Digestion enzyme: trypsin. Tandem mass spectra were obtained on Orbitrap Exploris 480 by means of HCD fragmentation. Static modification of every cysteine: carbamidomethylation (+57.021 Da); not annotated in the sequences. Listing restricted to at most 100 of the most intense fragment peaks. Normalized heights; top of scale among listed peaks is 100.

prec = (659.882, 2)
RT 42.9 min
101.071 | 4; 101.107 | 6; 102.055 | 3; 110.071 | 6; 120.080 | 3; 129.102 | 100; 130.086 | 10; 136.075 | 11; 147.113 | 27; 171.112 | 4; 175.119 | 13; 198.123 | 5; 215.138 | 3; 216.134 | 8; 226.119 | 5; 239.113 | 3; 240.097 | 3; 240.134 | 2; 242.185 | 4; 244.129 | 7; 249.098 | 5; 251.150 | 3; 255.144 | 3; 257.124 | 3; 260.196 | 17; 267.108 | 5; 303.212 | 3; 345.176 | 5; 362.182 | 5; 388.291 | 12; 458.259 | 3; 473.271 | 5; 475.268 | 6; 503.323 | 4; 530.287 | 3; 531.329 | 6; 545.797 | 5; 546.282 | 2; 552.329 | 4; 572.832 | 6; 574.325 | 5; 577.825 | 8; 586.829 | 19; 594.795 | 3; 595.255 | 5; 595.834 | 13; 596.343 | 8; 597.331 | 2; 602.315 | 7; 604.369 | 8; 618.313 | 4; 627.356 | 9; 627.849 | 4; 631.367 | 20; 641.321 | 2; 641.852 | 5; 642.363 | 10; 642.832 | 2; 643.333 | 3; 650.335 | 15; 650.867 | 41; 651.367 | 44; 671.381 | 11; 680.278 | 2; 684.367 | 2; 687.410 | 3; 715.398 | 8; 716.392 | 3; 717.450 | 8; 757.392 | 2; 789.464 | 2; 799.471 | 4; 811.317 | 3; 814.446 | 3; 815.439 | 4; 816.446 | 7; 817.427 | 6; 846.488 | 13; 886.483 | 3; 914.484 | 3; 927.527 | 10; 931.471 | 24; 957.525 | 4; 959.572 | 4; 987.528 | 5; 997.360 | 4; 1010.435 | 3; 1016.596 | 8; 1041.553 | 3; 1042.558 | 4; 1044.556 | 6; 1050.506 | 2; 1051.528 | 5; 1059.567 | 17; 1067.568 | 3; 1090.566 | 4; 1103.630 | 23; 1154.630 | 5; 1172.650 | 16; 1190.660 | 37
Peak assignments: y1-H2O (129.102), p-NH3++ (651.367), y11 (1190.660), y1 (147.113), b9 (931.471), y10 (1103.630), b11++ (586.829), b10 (1059.567), y2 (260.196), b11 (1172.650), y7 (846.488), y11++ (595.834), y3 (388.291), y1-NH3 (130.086), y9 (1016.596), y6 (717.450), b7 (715.398), b2 (216.134), b11-H2O++ (577.825), y5 (604.369), internal-DK (244.129), b6 (602.315), b8 (816.446), a1 (101.107), internal-TDK (345.176), b5 (473.271), b2-H2O (198.123), b11-H2O (1154.630), y8 (959.572), y2-H2O (242.185), internal-GL (171.112), y4 (503.323), immonium E (102.055), internal-ITDK (458.259), internal-IT (215.138), b10++ (530.287), b10-H2O (1041.553)
Likeliest peptide: KSSGLEITDKIK [99%]
Mods: none
Molecular formula: C57H103N15O20
Monoisotopic mass: 1317.7504 Da
Matched intensity: 59%
Source protein: Isoleucine--tRNA ligase (ileS, A0A6N2TT18)